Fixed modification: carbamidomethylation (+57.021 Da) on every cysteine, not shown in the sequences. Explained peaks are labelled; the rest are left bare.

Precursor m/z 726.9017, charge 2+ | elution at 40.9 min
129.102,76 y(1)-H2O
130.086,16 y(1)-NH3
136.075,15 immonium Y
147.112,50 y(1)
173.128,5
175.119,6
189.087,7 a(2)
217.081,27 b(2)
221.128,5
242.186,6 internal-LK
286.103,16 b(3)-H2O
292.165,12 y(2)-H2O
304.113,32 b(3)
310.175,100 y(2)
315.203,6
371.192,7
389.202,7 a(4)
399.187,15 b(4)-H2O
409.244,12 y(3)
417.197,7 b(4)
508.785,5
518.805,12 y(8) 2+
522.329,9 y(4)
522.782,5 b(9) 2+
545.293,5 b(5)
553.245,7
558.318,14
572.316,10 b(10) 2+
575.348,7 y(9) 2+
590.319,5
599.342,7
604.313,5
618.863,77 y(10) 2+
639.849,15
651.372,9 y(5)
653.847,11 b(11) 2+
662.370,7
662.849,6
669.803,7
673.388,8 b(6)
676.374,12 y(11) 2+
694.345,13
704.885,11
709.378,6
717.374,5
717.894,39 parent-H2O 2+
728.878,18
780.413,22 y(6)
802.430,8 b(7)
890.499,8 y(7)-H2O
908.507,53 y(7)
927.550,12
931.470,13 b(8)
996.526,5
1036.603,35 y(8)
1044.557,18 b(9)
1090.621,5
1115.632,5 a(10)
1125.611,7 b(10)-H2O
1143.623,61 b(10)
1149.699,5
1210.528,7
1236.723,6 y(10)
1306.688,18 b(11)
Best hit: TDSLKKEELVYK
Posterior probability: 99%
Modifications: none | Chemical formula: C65H109N15O22 | Monoisotopic mass: 1451.7872 Da | Error: +1.2 ppm | Explained intensity: 82% | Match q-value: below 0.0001 | Protein match: Transcription termination factor Rho (rho, A0A412YG08) | Location: 27-38 | Protein's organism: Bacteroides intestinalis | Observed mass: 1451.789 Da | Order not fixed by the main ion series: none

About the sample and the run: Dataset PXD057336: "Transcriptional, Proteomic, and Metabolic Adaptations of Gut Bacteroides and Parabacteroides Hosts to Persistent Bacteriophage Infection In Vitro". Digestion enzyme: trypsin. The measurements used Orbitrap Exploris 480 as the mass spectrometer and HCD for fragmentation.